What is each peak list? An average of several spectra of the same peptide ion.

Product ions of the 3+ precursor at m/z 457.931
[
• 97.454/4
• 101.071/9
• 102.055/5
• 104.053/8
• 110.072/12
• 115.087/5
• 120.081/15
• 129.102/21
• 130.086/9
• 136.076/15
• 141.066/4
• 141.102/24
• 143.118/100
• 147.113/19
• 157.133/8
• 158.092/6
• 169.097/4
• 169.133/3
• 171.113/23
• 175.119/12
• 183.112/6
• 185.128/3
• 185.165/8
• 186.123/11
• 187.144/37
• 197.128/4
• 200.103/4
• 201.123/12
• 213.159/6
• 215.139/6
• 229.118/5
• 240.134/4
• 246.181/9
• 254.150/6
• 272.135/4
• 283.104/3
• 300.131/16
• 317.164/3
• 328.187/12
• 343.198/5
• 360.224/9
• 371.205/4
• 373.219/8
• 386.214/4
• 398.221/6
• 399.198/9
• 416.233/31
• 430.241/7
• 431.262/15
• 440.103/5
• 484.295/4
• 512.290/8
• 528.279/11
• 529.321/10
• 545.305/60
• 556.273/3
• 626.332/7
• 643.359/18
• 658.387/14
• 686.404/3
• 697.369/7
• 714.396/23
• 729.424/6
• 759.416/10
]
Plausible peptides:
#1 (cam)-KMVINALNANVK, probability 0.45
#2 K(cam)MVINALNANVK, probability 0.35
#3 KM(cam)VINALNANVK, probability 0.15
Explained peaks (first sequence): 104.053 immonium M, 129.102 y1-18, 130.086 y1-17, 147.113 y1, 157.133 internal AL-28, 185.128 internal AL, 185.165 internal VI-28, 186.123 b1, 213.159 internal VI, 246.181 y2, 300.131 internal NAN, 317.164 b2, 343.198 y3-17, 360.224 y3, 398.221 b3-18, 399.198 internal NANV, 416.233 b3, 431.262 y4, 512.290 b4-17, 528.279 y5-17, 529.321 b4, 545.305 y5, 626.332 b5-17, 643.359 b5, 658.387 y6, 686.404 a6, 697.369 b6-17, 714.396 b6, 729.424 y7

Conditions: Species: Escherichia coli. The method of fragmentation was HCD.